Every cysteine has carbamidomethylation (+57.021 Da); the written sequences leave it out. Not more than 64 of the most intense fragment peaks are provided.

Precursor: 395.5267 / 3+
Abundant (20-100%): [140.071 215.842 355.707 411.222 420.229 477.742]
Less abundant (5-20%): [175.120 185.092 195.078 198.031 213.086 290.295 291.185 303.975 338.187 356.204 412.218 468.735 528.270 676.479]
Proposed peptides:
#1 ETDEELHRR | almost certain, 99%
Modified residues: none; Calculated monoisotopic mass: 1183.5582 Da; Matched intensity: 52%; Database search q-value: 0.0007; Order not shown by the fragments: L6-R8
Peak assignments: 175.120: y1; 213.086: b2-H2O; 291.185: y4²⁺; 355.707: y5²⁺; 411.222: y6-H2O²⁺; 420.229: y6²⁺; 468.735: y7-H2O²⁺; 477.742: y7²⁺; 528.270: y8²⁺

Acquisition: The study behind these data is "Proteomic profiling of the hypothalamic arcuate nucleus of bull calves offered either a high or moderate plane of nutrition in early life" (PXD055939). The sample comes from Bos taurus. Experimental condition: material: hypothalamic arcuate nucleus. The digesting enzyme was trypsin. Acquired on Q Exactive HF with HCD.